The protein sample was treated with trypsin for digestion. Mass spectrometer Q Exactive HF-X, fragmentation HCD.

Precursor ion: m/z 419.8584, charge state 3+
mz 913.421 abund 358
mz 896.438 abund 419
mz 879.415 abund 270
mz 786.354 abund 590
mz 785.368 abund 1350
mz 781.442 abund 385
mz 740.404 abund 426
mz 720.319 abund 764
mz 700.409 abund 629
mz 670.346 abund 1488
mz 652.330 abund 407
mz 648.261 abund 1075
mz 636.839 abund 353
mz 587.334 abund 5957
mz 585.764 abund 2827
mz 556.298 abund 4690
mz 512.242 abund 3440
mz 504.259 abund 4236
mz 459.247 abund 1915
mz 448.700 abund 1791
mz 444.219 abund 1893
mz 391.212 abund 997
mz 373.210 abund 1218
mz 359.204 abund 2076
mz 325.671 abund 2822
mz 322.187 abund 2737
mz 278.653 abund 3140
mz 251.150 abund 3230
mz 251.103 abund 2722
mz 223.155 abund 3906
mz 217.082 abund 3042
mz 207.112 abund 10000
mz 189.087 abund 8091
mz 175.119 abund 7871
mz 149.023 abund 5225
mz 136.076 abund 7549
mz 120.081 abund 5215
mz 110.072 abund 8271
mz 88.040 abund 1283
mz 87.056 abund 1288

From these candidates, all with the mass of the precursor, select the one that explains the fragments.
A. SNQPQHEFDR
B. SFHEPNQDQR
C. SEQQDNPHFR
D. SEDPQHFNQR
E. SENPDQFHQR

Result: C, SEQQDNPHFR. b and y ions with a match: 2 for A, 3 for B, 10 for C, 3 for D and 3 for E.

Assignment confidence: 99%
Ions assigned:
H immonium: 110.072
a2: 189.087
y1: 175.119
F immonium: 120.081
y4: 556.298
y8-H2O++: 512.242
y4++: 278.653
b2: 217.082
y9++: 585.764
y2: 322.187
y3: 459.247
y7-NH3++: 448.700
y5: 670.346
y6: 785.368
N immonium: 87.056
D immonium: 88.040
y7: 913.421